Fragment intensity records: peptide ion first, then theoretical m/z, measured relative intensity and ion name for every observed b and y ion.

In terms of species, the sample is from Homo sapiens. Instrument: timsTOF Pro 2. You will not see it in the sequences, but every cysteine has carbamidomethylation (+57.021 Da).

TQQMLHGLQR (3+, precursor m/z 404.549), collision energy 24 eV
> 230.114=0.323 "b2"
> 305.675=0.046 "y5^2"
> 358.172=0.210 "b3"
> 362.217=0.323 "y6^2"
> 416.262=0.214 "y3"
> 427.737=0.336 "y7^2"
> 455.234=0.134 "b8^2"
> 473.283=0.693 "y4"
> 489.213=0.248 "b4"
> 491.766=0.281 "y8^2"
> 555.795=0.298 "y9^2"
> 610.342=1.000 "y5"
> 723.426=0.353 "y6"
> 854.466=0.235 "y7"
> 982.525=0.260 "y8"

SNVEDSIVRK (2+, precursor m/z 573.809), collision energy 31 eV
> 202.082=0.069 "b2"
> 301.151=0.191 "b3"
> 303.214=0.072 "y2"
> 402.282=0.114 "y3"
> 430.193=0.175 "b4"
> 515.366=0.095 "y4"
> 545.220=0.066 "b5"
> 602.398=0.448 "y5"
> 632.252=0.074 "b6"
> 717.425=0.313 "y6"
> 844.405=0.056 "b8"
> 846.468=1.000 "y7"
> 945.536=0.131 "y8"
> 1000.506=0.063 "b9"
> 1059.579=0.031 "y9"

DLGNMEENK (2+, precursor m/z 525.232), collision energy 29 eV
> 229.118=0.272 "b2"
> 261.156=0.301 "y2"
> 390.198=0.233 "y3"
> 400.183=0.330 "b4"
> 519.241=0.165 "y4"
> 531.223=0.222 "b5"
> 650.281=0.143 "y5"
> 660.266=0.140 "b6"
> 764.324=0.194 "y6"
> 789.308=0.082 "b7"
> 821.346=1.000 "y7"

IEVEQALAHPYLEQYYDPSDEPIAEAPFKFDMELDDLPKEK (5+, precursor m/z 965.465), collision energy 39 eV
> 243.134=0.581 "b2"
> 342.202=0.518 "b3"
> 471.245=0.447 "b4"
> 479.266=1.000 "y8^2"
> 496.264=0.393 "b9^2"
> 501.303=0.241 "y4"
> 599.304=0.116 "b5"
> 609.308=0.991 "y10^2"
> 614.387=0.464 "y5"
> 670.341=0.554 "b6"
> 729.414=0.312 "y6"
> 747.385=0.438 "b13^2"
> 783.425=0.669 "b7"
> 811.415=0.625 "b14^2"
> 844.441=0.366 "y7"
> 854.462=0.107 "b8"
> 892.946=0.634 "b15^2"
> 926.464=0.589 "y15^2"
> 957.525=0.188 "y8"
> 974.478=0.581 "b16^2"
> 991.521=0.116 "b9"
> 1026.503=0.241 "y17^2"
> 1031.991=0.643 "b17^2"
> 1062.022=0.759 "y18^2"
> 1118.564=0.375 "y19^2"
> 1124.034=0.616 "b19^2"
> 1167.090=0.348 "y20^2"
> 1181.547=0.375 "b20^2"
> 1231.612=0.482 "y21^2"
> 1246.069=0.723 "b21^2"
> 1289.125=0.375 "y22^2"
> 1381.167=0.857 "y24^2"
> 1493.763=0.277 "b13"

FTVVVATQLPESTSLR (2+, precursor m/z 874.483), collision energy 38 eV
> 249.123=0.095 "b2"
> 348.192=0.118 "b3"
> 375.235=0.127 "y3"
> 447.260=0.228 "b4"
> 476.283=0.116 "y4"
> 546.329=0.260 "b5"
> 563.315=0.108 "y5"
> 617.366=0.168 "b6"
> 692.357=0.077 "y6"
> 718.413=0.151 "b7"
> 789.410=1.000 "y7"
> 846.472=0.156 "b8"
> 902.494=0.299 "y8"
> 959.556=0.241 "b9"
> 1030.553=0.108 "y9"
> 1131.600=0.129 "y10"
> 1185.651=0.102 "b11"
> 1202.638=0.087 "y11"
> 1272.683=0.131 "b12"
> 1301.706=0.197 "y12"
> 1373.731=0.044 "b13"
> 1400.774=0.110 "y13"
> 1499.843=0.154 "y14"

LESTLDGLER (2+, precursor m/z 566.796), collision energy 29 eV
> 417.246=0.166 "y3"
> 431.214=0.368 "b4"
> 474.267=0.523 "y4"
> 544.298=0.337 "b5"
> 589.294=1.000 "y5"
> 659.325=0.270 "b6"
> 702.378=0.720 "y6"
> 803.426=0.383 "y7"
> 890.458=0.052 "y8"

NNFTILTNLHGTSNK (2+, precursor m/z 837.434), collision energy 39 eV
> 229.093=0.823 "b2"
> 348.188=0.656 "y3"
> 376.162=0.594 "b3"
> 449.235=0.448 "y4"
> 477.209=0.948 "b4"
> 506.257=0.396 "y5"
> 590.293=0.135 "b5"
> 643.316=0.469 "y6"
> 703.377=0.438 "b6"
> 756.400=0.719 "y7"
> 804.425=0.438 "b7"
> 870.443=0.292 "y8"
> 971.490=0.750 "y9"
> 1031.552=0.417 "b9"
> 1084.575=1.000 "y10"
> 1168.611=0.844 "b10"
> 1197.659=0.417 "y11"
> 1298.706=0.448 "y12"
> 1445.775=0.469 "y13"

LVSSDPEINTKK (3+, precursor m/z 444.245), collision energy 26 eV
> 213.160=0.178 "b2"
> 275.208=0.296 "y2"
> 300.192=0.352 "b3"
> 376.255=0.517 "y3"
> 415.243=1.000 "y7^2"
> 472.756=0.671 "y8^2"
> 490.298=0.359 "y4"
> 502.251=0.168 "b5"
> 516.272=0.033 "y9^2"
> 559.788=0.822 "y10^2"
> 603.382=0.576 "y5"
> 609.322=0.036 "y11^2"
> 728.346=0.250 "b7"
> 732.425=0.273 "y6"
> 829.478=0.869 "y7"
> 944.505=0.293 "y8"
> 1031.537=0.043 "y9"
> 1118.569=0.082 "y10"

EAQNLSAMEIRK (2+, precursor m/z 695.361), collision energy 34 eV
> 329.146=0.410 "b3"
> 416.298=0.128 "y3"
> 443.188=0.289 "b4"
> 545.341=0.372 "y4"
> 556.273=0.141 "b5"
> 643.305=0.128 "b6"
> 676.381=0.244 "y5"
> 747.418=0.481 "y6"
> 834.450=1.000 "y7"
> 947.534=0.199 "y8"
> 974.425=0.263 "b9"
> 1061.577=0.359 "y9"
> 1189.636=0.160 "y10"

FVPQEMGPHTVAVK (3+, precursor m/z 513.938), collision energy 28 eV
> 247.144=0.260 "b2"
> 317.218=0.410 "y3"
> 404.737=0.188 "y8^2"
> 416.287=0.161 "y4"
> 470.258=0.202 "y9^2"
> 517.334=0.114 "y5"
> 534.779=0.144 "y10^2"
> 598.808=0.227 "y11^2"
> 601.298=0.155 "b5"
> 612.298=0.111 "b11^2"
> 647.335=1.000 "y12^2"
> 647.816=0.213 "b12^2"
> 654.393=0.147 "y6"
> 751.446=0.114 "y7"
> 808.468=0.252 "y8"
> 939.508=0.224 "y9"
> 1068.551=0.249 "y10"
> 1196.609=0.114 "y11"

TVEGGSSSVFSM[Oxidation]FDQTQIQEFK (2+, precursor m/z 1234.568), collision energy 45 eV
> 294.181=0.678 "y2"
> 423.224=0.954 "y3"
> 551.282=0.793 "y4"
> 618.273=0.379 "b7"
> 664.366=0.586 "y5"
> 705.305=0.115 "b8"
> 792.425=0.287 "y6"
> 804.373=0.448 "b9"
> 893.473=1.000 "y7"
> 951.442=0.632 "b10"
> 1021.531=0.299 "y8"
> 1136.558=0.506 "y9"
> 1185.509=0.253 "b12"
> 1283.627=0.598 "y10"
> 1664.762=0.391 "y13"

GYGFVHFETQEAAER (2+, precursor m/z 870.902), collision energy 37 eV
> 375.199=0.329 "y3"
> 425.182=0.240 "b4"
> 446.236=0.226 "y4"
> 524.250=0.253 "b5"
> 575.278=0.192 "y5"
> 661.309=0.384 "b6"
> 804.385=0.658 "y7"
> 808.378=0.315 "b7"
> 933.427=0.877 "y8"
> 937.420=0.514 "b8"
> 1038.468=0.308 "b9"
> 1080.496=1.000 "y9"
> 1166.526=0.247 "b10"
> 1217.555=0.336 "y10"
> 1295.569=0.075 "b11"
> 1316.623=0.343 "y11"
> 1366.606=0.199 "b12"
> 1566.686=0.212 "b14"

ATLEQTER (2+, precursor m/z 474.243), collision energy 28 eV
> 286.176=0.047 "b3"
> 304.162=0.030 "y2"
> 405.209=0.094 "y3"
> 415.219=0.033 "b4"
> 533.268=0.375 "y4"
> 543.277=0.028 "b5"
> 644.325=0.016 "b6"
> 662.310=1.000 "y5"
> 773.368=0.019 "b7"
> 775.394=0.585 "y6"
> 876.442=0.067 "y7"

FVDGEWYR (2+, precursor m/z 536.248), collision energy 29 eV
> 247.144=0.035 "b2"
> 338.182=0.057 "y2"
> 362.171=0.035 "b3"
> 524.262=0.094 "y3"
> 548.235=0.065 "b5"
> 653.304=0.086 "y4"
> 710.326=0.216 "y5"
> 734.314=0.027 "b6"
> 825.353=1.000 "y6"
> 924.421=0.270 "y7"